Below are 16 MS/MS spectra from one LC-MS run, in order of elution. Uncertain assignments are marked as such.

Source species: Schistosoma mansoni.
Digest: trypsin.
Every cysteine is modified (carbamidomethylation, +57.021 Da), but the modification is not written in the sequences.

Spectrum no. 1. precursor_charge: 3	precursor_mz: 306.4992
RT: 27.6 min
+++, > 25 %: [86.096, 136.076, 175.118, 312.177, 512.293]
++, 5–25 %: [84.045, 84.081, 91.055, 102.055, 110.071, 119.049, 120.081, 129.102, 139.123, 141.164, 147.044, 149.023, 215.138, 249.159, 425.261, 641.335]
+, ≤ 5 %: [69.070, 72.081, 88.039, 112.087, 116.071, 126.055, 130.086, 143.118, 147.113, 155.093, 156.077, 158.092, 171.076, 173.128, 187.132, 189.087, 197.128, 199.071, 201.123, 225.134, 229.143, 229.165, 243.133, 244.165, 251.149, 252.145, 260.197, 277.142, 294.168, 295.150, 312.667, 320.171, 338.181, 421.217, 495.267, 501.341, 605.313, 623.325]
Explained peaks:
| m/z | ion |
|---|---|
| 84.05 | imm. E-H2O |
| 86.10 | imm. L/I |
| 102.06 | imm. E |
| 110.07 | imm. H |
| 112.09 | imm. R-NH3 |
| 136.08 | imm. Y |
| 158.09 | y1-NH3 |
| 173.13 | int(SL-CO) |
| 175.12 | y1 |
| 201.12 | int(SL) |
| 215.14 | int(LE-CO) |
| 243.13 | int(LE) |
| 249.16 | a2 |
| 251.15 | int(LH) |
| 252.15 | y6³⁺ |
| 294.17 | y2-H2O |
| 295.15 | y2-NH3 |
| 312.18 | y2 |
| 320.17 | int(SLH-H2O) |
| 338.18 | int(SLH) |
| 425.26 | y3 |
| 495.27 | y4-NH3 |
| 512.29 | y4 |
| 623.33 | y5-H2O |
| 641.34 | y5 |
Interpretation: YLESLHR [high, 99%]
Bonds covered: 6 of 6

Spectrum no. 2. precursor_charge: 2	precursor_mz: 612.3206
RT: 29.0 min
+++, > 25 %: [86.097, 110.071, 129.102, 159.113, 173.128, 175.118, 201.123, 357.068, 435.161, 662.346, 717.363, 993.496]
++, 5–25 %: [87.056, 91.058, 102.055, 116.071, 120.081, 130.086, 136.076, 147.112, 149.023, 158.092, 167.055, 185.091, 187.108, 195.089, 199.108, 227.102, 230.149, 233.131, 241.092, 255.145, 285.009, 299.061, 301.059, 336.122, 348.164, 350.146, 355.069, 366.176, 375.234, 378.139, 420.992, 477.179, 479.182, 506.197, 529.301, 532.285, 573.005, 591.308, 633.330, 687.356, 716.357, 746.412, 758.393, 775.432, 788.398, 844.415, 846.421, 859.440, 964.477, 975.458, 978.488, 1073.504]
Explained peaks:
| m/z | ion |
|---|---|
| 86.10 | imm. L/I |
| 129.10 | y1-H2O |
| 130.09 | y1-NH3 |
| 147.11 | y1 |
| 201.12 | y2-NH3 |
| 336.12 | b3 |
| 591.31 | y6 |
| 633.33 | b6 |
| 662.35 | y7 |
| 775.43 | y8 |
Interpretation: TSM(ox)LLAGTQSAK [fairly high, 90%]
Bonds covered: 5 of 11
Species: Schistosoma mansoni

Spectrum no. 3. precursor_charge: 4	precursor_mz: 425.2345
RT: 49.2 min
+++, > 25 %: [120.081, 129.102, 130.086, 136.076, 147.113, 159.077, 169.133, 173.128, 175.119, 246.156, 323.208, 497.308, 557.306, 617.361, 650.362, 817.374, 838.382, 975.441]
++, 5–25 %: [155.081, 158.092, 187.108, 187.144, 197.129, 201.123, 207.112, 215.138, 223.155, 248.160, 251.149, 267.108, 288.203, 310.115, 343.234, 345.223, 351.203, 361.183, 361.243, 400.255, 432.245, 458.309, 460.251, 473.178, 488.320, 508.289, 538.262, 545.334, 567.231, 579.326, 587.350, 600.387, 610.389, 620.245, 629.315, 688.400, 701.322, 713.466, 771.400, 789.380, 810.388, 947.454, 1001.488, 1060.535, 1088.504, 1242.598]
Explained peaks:
| m/z | ion |
|---|---|
| 129.10 | y1-H2O |
| 130.09 | y1-NH3 |
| 136.08 | imm. Y |
| 147.11 | y1 |
| 173.13 | a2 |
| 201.12 | b2 |
| 343.23 | y3 |
| 351.20 | int(PGPV) |
| 400.26 | y4 |
| 497.31 | y5 |
| 567.23 | int(HEYH) |
| 610.39 | y6 |
Interpretation: LSALHEYHHLPGPVK [fairly high, 90%]
Bonds covered: 6 of 14
Species: Schistosoma mansoni

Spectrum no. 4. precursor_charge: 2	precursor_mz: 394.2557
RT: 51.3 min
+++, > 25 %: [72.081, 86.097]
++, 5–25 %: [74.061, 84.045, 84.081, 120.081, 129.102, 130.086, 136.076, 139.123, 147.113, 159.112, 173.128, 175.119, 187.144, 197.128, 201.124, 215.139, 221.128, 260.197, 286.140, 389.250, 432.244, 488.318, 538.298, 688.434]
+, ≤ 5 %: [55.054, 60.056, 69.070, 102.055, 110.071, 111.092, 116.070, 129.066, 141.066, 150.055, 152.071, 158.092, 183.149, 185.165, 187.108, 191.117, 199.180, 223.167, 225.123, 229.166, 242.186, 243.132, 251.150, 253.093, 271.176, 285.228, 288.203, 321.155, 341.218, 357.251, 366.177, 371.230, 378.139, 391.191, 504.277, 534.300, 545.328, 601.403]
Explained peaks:
| m/z | ion |
|---|---|
| 72.08 | imm. V |
| 74.06 | imm. T |
| 86.10 | imm. L/I |
| 158.09 | y1-NH3 |
| 159.11 | a2 |
| 173.13 | int(SI-CO) |
| 175.12 | y1 |
| 187.11 | b2 |
| 187.14 | int(TI-CO) |
| 197.13 | int(TI-H2O) |
| 201.12 | int(SI) |
| 215.14 | int(TI) |
| 271.18 | y2-NH3 |
| 288.20 | y2 |
| 389.25 | y3 |
| 488.32 | y4 |
| 601.40 | y5 |
| 688.43 | y6 |
Interpretation: VSIVTIR [high, 99%]
Bonds covered: 6 of 6

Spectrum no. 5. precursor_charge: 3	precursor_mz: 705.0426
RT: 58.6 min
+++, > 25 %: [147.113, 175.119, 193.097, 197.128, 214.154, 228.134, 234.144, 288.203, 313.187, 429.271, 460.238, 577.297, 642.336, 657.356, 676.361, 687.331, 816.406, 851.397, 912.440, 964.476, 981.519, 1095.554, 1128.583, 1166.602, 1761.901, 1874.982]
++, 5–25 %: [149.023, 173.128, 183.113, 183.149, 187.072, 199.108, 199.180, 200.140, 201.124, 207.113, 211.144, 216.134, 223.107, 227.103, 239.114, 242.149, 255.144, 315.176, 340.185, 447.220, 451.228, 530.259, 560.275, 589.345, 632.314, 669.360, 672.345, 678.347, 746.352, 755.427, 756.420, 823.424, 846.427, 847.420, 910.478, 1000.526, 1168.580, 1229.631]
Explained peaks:
| m/z | ion |
|---|---|
| 147.11 | y1 |
| 214.15 | a2 |
| 216.13 | y2-H2O |
| 234.14 | y2 |
| 242.15 | b2 |
| 460.24 | y4 |
| 816.41 | y8 |
| 1128.58 | y11 |
| 1229.63 | y12 |
Interpretation: QLLNNSTITPSKPSATPESK [fairly high, 90%]
Bonds covered: 7 of 19
Species: Schistosoma mansoni

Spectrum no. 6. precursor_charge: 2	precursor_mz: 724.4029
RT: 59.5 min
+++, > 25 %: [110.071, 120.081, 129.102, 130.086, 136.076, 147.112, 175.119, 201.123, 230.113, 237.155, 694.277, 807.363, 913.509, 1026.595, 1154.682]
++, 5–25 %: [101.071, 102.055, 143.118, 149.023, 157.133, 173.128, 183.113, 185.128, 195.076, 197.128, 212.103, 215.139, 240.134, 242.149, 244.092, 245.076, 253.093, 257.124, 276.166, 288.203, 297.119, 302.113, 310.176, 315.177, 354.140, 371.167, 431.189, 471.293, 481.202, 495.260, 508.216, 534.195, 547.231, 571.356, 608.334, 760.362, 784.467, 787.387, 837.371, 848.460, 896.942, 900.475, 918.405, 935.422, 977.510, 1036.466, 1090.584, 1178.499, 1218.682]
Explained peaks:
| m/z | ion |
|---|---|
| 101.07 | imm. Q |
| 102.06 | imm. E |
| 175.12 | y1 |
| 212.10 | b2-H2O |
| 230.11 | b2 |
| 288.20 | y2 |
| 471.29 | b4 |
| 571.36 | y5-CH4SO |
| 784.47 | y7-CH4SO |
| 848.46 | y7 |
| 913.51 | y8-CH4SO |
| 977.51 | y8 |
| 1026.60 | y9-CH4SO |
| 1090.58 | y9 |
| 1154.68 | y10-CH4SO |
| 1218.68 | y10 |
Interpretation: TQKLENVTM(ox)VLR [fairly high, 90%]
Bonds covered: 6 of 11
Further peaks fit a co-eluting peptide: LSANEQLGESMDR/2 at m/z 725.33, with b2 201.12, y4 508.22, y6 694.28, y7 807.36, y8 935.42

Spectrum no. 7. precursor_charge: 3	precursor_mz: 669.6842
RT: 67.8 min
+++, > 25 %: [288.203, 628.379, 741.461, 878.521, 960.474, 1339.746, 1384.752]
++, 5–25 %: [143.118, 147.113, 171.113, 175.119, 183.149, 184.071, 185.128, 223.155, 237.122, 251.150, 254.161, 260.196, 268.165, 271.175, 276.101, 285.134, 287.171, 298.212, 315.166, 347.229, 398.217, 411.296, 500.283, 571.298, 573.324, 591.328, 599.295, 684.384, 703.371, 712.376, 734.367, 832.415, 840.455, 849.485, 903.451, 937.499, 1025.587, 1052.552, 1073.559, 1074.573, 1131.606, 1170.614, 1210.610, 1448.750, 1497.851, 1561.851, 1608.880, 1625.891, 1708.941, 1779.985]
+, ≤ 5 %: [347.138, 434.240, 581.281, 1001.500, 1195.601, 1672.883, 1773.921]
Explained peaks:
| m/z | ion |
|---|---|
| 143.12 | a2 |
| 147.11 | y1 |
| 171.11 | b2 |
| 260.20 | y2 |
| 347.23 | y3 |
| 398.22 | b7-NH3²⁺ |
| 573.32 | y5 |
| 937.50 | y9-CH4SO |
| 1001.50 | y9 |
| 1131.61 | y11-CH4SO |
| 1195.60 | y11 |
| 1384.75 | y13-CH4SO |
| 1448.75 | y13 |
| 1561.85 | y14 |
| 1625.89 | y15-CH4SO |
| 1672.88 | y15-NH3 |
Interpretation: VAM(ox)QLPRPPPPSM(ox)PESLK [fairly high, 90%]
Bonds covered: 9 of 17
Species: Schistosoma mansoni

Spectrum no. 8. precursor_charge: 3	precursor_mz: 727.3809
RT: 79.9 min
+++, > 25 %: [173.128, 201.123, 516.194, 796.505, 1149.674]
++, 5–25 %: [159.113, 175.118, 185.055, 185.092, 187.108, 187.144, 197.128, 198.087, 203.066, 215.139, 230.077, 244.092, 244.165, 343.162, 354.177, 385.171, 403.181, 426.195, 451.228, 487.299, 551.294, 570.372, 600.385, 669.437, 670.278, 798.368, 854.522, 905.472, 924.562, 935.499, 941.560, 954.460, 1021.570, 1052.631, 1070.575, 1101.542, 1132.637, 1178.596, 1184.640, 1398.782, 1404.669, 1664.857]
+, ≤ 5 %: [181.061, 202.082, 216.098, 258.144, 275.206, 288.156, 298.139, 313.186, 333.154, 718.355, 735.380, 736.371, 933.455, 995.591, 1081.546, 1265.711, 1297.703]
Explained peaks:
| m/z | ion |
|---|---|
| 173.13 | a2 |
| 185.06 | int(SD-H2O) |
| 185.09 | int(PS) |
| 197.13 | int(PV) |
| 201.12 | b2 |
| 203.07 | int(SD) |
| 244.17 | y2 |
| 288.16 | b3 |
| 354.18 | int(PGAQ) |
| 385.17 | b4-H2O |
| 403.18 | b4 |
| 451.23 | int(PGAQP) |
| 487.30 | y4 |
| 516.19 | int(PSSED) |
| 600.39 | y5 |
| 796.51 | y7 |
| 924.56 | y8 |
| 995.59 | y9 |
| 1052.63 | y10 |
| 1132.64 | y11-NH3 |
| 1149.67 | y11 |
| 1664.86 | y16 |
Interpretation: SISDIPSSEDPGAQPVISRPK [high, 99%]
Bonds covered: 12 of 20

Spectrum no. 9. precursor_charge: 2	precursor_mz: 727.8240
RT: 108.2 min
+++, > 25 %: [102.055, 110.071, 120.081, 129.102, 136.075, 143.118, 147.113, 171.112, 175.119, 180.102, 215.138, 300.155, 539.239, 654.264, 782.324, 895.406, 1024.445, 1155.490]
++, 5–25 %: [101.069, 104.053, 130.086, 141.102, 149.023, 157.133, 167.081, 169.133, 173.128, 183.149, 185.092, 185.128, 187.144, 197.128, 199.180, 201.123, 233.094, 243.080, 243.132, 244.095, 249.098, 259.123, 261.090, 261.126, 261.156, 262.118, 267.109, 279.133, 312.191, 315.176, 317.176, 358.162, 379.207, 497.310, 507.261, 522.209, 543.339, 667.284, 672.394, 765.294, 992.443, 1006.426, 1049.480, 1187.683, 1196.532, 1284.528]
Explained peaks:
| m/z | ion |
|---|---|
| 101.07 | imm. Q |
| 102.06 | imm. E |
| 104.05 | imm. M |
| 120.08 | imm. F |
| 143.12 | a2 |
| 171.11 | b2 |
| 175.12 | y1 |
| 215.14 | int(LE-CO) |
| 233.09 | int(EM-CO) |
| 243.08 | int(EM-H2O) |
| 243.13 | int(LE) |
| 261.09 | int(EM) |
| 300.16 | b3 |
| 379.21 | y3 |
| 522.21 | y4-NH3 |
| 539.24 | y4 |
| 654.26 | y5 |
| 765.29 | y6-NH3 |
| 782.32 | y6 |
| 895.41 | y7 |
| 1024.45 | y8 |
| 1155.49 | y9 |
| 1284.53 | y10 |
Interpretation: GLEMELQDCGFR [high, 99%]
Bonds covered: 9 of 11
Species: Schistosoma mansoni

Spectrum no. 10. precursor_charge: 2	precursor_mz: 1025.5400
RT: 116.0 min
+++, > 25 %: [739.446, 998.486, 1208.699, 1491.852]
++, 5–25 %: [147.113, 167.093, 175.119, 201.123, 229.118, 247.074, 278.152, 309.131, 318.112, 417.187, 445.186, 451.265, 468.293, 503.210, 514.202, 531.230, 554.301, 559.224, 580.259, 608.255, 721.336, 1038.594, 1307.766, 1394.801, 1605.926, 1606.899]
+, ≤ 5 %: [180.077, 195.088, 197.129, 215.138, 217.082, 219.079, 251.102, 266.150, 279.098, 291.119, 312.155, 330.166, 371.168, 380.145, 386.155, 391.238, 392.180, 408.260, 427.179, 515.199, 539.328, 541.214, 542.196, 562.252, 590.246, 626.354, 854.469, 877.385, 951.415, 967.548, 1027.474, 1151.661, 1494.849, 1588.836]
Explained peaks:
| m/z | ion |
|---|---|
| 167.09 | int(GH-CO) |
| 175.12 | y1 |
| 195.09 | int(GH) |
| 197.13 | int(PV) |
| 201.12 | int(LS) |
| 229.12 | int(LD) |
| 251.10 | b2 |
| 266.15 | int(APP) |
| 309.13 | int(GHN) |
| 417.19 | a4 |
| 445.19 | b4 |
| 451.27 | y4-NH3 |
| 468.29 | y4 |
| 531.23 | a5 |
| 539.33 | y5 |
| 541.21 | b5-H2O |
| 542.20 | b5-NH3 |
| 559.22 | b5 |
| 626.35 | y6 |
| 739.45 | y7 |
| 854.47 | y8 |
| 967.55 | y9 |
| 1038.59 | y10 |
| 1208.70 | y12 |
| 1307.77 | y13 |
| 1394.80 | y14 |
| 1491.85 | y15 |
Interpretation: SYGHNPSVGIALDLSAPPVR [high, 99%]
Bonds covered: 14 of 19
Species: Schistosoma mansoni

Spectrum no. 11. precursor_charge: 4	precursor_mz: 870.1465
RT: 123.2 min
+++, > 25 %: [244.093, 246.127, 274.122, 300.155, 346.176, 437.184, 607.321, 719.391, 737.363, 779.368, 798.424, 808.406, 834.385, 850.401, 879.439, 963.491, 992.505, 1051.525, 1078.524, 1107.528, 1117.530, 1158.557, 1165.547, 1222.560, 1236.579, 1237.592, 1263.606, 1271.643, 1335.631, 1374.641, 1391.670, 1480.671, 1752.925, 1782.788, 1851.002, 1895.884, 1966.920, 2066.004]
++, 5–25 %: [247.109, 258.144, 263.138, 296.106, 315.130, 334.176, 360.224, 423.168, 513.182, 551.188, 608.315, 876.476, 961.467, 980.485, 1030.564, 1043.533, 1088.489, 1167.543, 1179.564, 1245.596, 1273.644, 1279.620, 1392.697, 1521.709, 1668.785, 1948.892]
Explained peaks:
| m/z | ion |
|---|---|
| 737.36 | y6-H2O |
| 961.47 | b10-H2O |
| 1179.56 | b12 |
Interpretation: VPLPGVEGDDEAEVEAEKNVEEEEENHDEIK [low, 60%]

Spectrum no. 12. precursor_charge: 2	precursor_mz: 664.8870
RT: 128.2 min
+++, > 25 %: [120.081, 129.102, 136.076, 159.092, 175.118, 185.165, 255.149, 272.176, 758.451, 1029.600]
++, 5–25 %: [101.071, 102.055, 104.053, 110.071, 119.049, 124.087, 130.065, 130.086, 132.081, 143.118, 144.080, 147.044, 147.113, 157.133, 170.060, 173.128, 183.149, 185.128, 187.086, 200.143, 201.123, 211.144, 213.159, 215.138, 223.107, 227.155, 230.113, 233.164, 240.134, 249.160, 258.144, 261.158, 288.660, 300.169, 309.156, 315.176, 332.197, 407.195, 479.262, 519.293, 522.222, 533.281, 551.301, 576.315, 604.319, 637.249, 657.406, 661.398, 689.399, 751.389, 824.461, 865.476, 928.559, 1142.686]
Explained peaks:
| m/z | ion |
|---|---|
| 101.07 | imm. Q |
| 159.09 | imm. W |
| 175.12 | y1 |
| 272.18 | a2 |
| 300.17 | b2 |
| 657.41 | y5 |
| 758.45 | y6 |
| 928.56 | y8 |
| 1029.60 | y9 |
| 1142.69 | y10 |
Interpretation: WITGITQIQIR [high, 99%]
Bonds covered: 6 of 10
Species: Schistosoma mansoni

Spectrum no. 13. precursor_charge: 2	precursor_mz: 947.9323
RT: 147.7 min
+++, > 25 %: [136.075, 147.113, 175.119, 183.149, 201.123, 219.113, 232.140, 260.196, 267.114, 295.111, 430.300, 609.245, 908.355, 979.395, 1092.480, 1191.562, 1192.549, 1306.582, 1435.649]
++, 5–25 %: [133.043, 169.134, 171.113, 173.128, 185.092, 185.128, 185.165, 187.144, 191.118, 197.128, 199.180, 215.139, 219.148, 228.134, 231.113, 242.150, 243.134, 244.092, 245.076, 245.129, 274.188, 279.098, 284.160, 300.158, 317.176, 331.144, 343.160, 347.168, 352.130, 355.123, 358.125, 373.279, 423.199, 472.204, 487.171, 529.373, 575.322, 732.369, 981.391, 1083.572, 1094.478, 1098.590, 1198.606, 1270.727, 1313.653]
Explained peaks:
| m/z | ion |
|---|---|
| 175.12 | y1 |
| 191.12 | a2 |
| 219.11 | b2 |
| 232.14 | y2 |
| 244.09 | int(GAD) |
| 300.16 | int(LEG) |
| 343.16 | int(GADV) |
| 347.17 | y3 |
| 609.25 | y5 |
| 908.36 | y8 |
| 979.40 | y9 |
| 1092.48 | y10 |
| 1191.56 | y11 |
| 1306.58 | y12 |
Interpretation: FALEGADVIAPSDMMDGR [high, 99%]
Bonds covered: 10 of 17
Species: Schistosoma mansoni

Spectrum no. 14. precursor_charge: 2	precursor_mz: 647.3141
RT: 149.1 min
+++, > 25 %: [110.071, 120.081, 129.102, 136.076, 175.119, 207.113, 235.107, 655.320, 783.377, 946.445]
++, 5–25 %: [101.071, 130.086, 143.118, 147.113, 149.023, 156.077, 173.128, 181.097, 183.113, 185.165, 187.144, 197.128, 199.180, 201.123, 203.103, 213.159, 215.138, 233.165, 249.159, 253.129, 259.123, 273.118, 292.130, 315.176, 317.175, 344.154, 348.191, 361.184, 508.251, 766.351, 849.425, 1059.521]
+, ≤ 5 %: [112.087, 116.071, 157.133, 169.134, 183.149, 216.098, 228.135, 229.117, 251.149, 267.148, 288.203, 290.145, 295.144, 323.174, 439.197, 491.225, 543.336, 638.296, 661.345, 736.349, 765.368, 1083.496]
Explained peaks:
| m/z | ion |
|---|---|
| 101.07 | imm. Q |
| 112.09 | imm. R-NH3 |
| 120.08 | imm. F |
| 136.08 | imm. Y |
| 175.12 | y1 |
| 207.11 | a2 |
| 235.11 | b2 |
| 267.15 | int(FF-CO) |
| 273.12 | y2-NH3 |
| 290.15 | y2 |
| 292.13 | int(YQ) |
| 295.14 | int(FF) |
| 344.15 | y3-NH3 |
| 348.19 | b3 |
| 361.18 | y3 |
| 439.20 | int(YQF) |
| 491.23 | y4-NH3 |
| 508.25 | y4 |
| 638.30 | y5-NH3 |
| 655.32 | y5 |
| 765.37 | y6-H2O |
| 766.35 | y6-NH3 |
| 783.38 | y6 |
| 946.45 | y7 |
| 1059.52 | y8 |
Interpretation: SFIYQFFADR [high, 99%]
Bonds covered: 8 of 9

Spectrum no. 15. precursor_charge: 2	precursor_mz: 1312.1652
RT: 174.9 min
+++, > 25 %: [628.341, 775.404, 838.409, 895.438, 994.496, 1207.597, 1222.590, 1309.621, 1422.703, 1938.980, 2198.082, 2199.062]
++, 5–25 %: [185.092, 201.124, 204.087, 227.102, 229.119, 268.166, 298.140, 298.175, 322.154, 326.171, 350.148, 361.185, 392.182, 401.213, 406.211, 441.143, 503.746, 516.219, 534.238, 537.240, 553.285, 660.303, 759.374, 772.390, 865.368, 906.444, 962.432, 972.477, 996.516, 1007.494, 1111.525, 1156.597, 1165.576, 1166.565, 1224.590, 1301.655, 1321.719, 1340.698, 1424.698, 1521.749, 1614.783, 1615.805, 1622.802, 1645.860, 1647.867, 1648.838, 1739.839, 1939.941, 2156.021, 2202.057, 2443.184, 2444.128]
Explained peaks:
| m/z | ion |
|---|---|
| 322.15 | a2 |
| 326.17 | int(PEV) |
| 350.15 | b2 |
| 406.21 | y3 |
| 534.24 | b4-H2O |
| 553.29 | y4 |
| 838.41 | y7 |
| 895.44 | y8 |
| 994.50 | y9 |
| 1207.60 | y11 |
| 1645.86 | y15 |
Interpretation: WYTTIANQPEVLNVVGPSTFCVK [fairly high, 90%]
Bonds covered: 8 of 22
Species: Schistosoma mansoni

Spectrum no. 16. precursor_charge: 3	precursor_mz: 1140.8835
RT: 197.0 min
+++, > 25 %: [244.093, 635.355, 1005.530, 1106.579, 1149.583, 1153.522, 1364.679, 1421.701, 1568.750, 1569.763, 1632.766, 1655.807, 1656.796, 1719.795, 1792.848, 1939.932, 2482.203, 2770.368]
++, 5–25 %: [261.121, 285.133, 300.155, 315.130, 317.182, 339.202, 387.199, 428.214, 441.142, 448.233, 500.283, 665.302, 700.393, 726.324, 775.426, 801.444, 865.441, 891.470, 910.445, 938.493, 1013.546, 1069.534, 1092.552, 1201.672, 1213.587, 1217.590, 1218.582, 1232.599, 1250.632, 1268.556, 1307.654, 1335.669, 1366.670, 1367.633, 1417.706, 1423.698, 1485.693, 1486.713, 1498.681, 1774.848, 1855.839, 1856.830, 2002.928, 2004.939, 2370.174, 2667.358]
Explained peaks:
| m/z | ion |
|---|---|
| 300.16 | b3 |
| 387.20 | y3-CH4SO |
| 428.21 | b4 |
| 500.28 | y4-CH4SO |
| 700.39 | y6-CH4SO |
| 801.44 | y7-CH4SO |
| 865.44 | y7 |
| 1005.53 | y9-CH4SO |
| 1069.53 | y9 |
| 1149.58 | y11-CH4SO |
| 1213.59 | y11 |
| 1217.59 | y23²⁺ |
| 1250.63 | y12-CH4SO |
| 1307.65 | y13-CH4SO |
| 1364.68 | y14-CH4SO |
| 1366.67 | y26²⁺ |
| 1417.71 | b13 |
| 1421.70 | y15-CH4SO |
| 1485.69 | y15 |
| 1632.77 | y16 |
| 1655.81 | y17-CH4SO |
| 1656.80 | y17-CH4SO+i |
| 1719.80 | y17 |
| 1792.85 | y18-CH4SO |
| 1856.83 | y18 |
| 1939.93 | y19-CH4SO |
| 2370.17 | y23-CH4SO |
Interpretation: LADQCTGLQGFLLFHSFGGGTGSGFTSLLM(ox)ER [low, 45%] or LADQCTGLQGFLIFHSFGGGTGSGFTSLLM(ox)ER [low, 45%]
I/L variants: identical fragment masses.